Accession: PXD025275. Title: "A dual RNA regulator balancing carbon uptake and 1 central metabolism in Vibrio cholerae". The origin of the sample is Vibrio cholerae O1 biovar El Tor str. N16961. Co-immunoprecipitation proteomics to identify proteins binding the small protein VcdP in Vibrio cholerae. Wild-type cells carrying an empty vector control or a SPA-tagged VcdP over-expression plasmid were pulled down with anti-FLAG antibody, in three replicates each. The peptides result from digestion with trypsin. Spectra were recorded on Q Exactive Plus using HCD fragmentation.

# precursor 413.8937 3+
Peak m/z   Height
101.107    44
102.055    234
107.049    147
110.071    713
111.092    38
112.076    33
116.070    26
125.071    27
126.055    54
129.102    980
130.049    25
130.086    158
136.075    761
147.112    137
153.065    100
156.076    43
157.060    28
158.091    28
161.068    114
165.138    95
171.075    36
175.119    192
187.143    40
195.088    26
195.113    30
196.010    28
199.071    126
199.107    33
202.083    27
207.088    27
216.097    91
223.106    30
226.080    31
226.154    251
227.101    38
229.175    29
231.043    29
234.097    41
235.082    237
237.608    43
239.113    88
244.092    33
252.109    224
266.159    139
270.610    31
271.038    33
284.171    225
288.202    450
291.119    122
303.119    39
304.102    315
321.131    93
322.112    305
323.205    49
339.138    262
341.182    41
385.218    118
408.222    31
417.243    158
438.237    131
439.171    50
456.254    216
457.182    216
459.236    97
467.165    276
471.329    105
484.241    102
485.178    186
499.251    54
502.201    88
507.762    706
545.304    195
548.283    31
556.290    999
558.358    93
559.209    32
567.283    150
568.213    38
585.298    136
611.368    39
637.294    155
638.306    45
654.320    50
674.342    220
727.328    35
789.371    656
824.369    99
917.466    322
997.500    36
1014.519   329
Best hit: KPPKDEQELR
Estimated probability: 99%
Chemical formula: C53H90N16O18 | Precursor error: -2.1 ppm | Bonds covered: 9 of 9 | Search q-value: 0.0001 | Protein's organism: Vibrio cholerae | Measured neutral mass: 1238.659 Da | Residues the ladder does not order: none
Identified fragments:
* 556.290 = y9++
* 507.762 = y8++
* 789.371 = y6+
* 288.202 = y2+
* 1014.519 = y8+
* 917.466 = y7+
* 226.154 = b2+
* 102.055 = imm. E
* 674.342 = y5+
* 545.304 = y4+
* 175.119 = y1+
* 417.243 = y3+
* 459.236 = y7++
* 499.251 = y8-NH3++
* 323.205 = b3+
* 101.107 = a1+
* 341.182 = int(PKD)
* 997.500 = y8-NH3+
* 727.328 = int(PKDEQE)
* 408.222 = precursor-NH3+++
* 158.091 = y1-NH3+